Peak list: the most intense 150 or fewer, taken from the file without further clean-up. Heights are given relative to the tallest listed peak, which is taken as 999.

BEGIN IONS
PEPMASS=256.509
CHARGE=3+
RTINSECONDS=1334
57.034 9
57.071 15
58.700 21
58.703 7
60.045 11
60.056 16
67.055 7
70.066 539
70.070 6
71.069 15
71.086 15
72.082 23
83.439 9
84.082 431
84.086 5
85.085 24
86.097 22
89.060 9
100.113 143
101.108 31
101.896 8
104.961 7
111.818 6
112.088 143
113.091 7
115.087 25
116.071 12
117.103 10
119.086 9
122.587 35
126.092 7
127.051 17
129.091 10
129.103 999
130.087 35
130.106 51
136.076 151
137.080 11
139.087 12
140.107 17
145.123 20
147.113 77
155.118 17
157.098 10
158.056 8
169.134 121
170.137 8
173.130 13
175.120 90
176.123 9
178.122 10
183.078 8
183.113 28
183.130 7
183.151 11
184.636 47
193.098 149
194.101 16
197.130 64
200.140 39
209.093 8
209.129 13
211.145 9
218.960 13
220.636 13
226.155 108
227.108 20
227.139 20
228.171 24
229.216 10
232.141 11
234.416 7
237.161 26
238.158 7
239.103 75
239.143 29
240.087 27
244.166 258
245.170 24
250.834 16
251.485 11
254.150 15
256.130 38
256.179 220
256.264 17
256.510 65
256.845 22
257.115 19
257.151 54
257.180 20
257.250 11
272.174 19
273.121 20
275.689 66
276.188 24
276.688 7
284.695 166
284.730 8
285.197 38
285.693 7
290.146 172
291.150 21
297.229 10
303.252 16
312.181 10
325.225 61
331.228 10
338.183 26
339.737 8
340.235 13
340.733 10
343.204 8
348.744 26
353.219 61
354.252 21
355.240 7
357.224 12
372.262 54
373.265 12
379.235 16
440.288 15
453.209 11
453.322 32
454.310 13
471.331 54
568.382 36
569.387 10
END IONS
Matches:
  AKPVKPK (99%)
Molecular formula: C36H66N10O8
Calculated monoisotopic mass: 766.5065 Da
Share of listed intensity explained: 57%
Cleavages seen: 6 of 6
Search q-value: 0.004
Protein: Histone H1.0 (H1-0, P07305)
Protein positions: 176-182
Organism: Homo sapiens
Order not shown by the fragments: none
Interpreted peaks:
Imm-P 70.066
Imm-P iso1 71.069
Imm-V 72.082
Imm-K-NH3 84.082
Imm-K-NH3 iso1 85.085
Imm-K 101.108
y2^2 122.587
y1-H2O 129.103
y1-NH3 130.087
y1-H2O iso1 130.106
y1 147.113
y3-NH3^2 178.122
b2-NH3 183.113
b2 200.140
y2-H2O 226.155
y2-NH3 227.139
y2 244.166
y2 iso1 245.170
parent-NH3^3 250.834
parent^3 256.510
parent^3 iso1 256.845
parent^3 iso2 257.180
y5^2 284.695
y5^2 iso1 285.197
internal KPV 325.225
y6^2 348.744
y3-H2O 354.252
y3 372.262
y3 iso1 373.265
b4-NH3 379.235
y4-H2O 453.322
y4 471.331
y5 568.382
y5 iso1 569.387

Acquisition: Taxon: Homo sapiens. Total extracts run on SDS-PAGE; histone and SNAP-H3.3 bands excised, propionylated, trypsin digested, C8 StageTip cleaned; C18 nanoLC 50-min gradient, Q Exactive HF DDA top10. The sample: strain: U2OS; material: cells (histone gel bands from total extract). The sample was digested using trypsin. Spectra were acquired by HCD fragmentation; the instrument was Q Exactive HF.